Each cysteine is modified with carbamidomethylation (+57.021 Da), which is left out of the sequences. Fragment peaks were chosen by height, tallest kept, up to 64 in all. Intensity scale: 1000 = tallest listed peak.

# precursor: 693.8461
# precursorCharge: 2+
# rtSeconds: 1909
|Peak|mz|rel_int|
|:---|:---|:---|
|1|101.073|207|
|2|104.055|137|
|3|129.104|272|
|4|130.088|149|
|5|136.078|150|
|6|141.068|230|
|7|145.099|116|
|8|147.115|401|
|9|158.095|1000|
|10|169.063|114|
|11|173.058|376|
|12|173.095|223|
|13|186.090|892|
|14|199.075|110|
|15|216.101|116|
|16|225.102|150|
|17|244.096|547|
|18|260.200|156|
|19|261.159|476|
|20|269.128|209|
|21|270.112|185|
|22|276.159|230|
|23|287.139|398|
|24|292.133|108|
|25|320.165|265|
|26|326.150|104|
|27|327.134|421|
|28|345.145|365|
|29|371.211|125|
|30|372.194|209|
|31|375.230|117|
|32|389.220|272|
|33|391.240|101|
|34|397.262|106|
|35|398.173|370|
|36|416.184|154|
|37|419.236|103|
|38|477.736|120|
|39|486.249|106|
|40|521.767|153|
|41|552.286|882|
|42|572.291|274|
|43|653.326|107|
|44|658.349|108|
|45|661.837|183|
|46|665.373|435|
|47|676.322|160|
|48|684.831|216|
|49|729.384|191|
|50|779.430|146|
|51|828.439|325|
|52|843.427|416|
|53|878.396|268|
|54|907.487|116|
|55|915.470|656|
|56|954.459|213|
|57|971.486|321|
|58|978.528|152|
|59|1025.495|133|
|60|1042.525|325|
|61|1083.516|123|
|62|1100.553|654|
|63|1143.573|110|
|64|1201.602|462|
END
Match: NATGQSYIYQNK - 99%
Elemental formula: C60H91N17O21
Calculated mass: 1385.6575 Da
Precursor error: +14.5 ppm
Backbone bonds with an ion: 9 of 11
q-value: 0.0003
Neutral mass: 1385.678 Da
Order not shown by the fragments: N1-A2, G4-Q5
Explained peaks: 101.073 = Imm-Q, 129.104 = y1-H2O, 130.088 = y1-NH3, 136.078 = Imm-Y, 145.099 = internal-AT-CO, 147.115 = y1, 158.095 = a2, 169.063 = b2-NH3, 173.095 = internal-AT, 186.090 = b2, 216.101 = internal-QS, 261.159 = y2, 269.128 = b3-H2O, 270.112 = b3-NH3, 287.139 = b3, 292.133 = internal-YQ, 326.150 = b4-H2O, 327.134 = b4-NH3, 371.211 = y3-H2O, 372.194 = y3-NH3, 389.220 = y3, 552.286 = y4, 665.373 = y5, 828.439 = y6, 915.470 = y7, 1100.553 = y9, 1201.602 = y10

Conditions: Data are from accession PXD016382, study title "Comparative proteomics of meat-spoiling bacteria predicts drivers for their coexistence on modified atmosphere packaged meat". Sample conditions: material: bacterial cells; medium: meat simulation medium; time: exponential growth phase. Cleaved with trypsin. The instrument in this experiment was Q Exactive HF-X; ions were fragmented by HCD.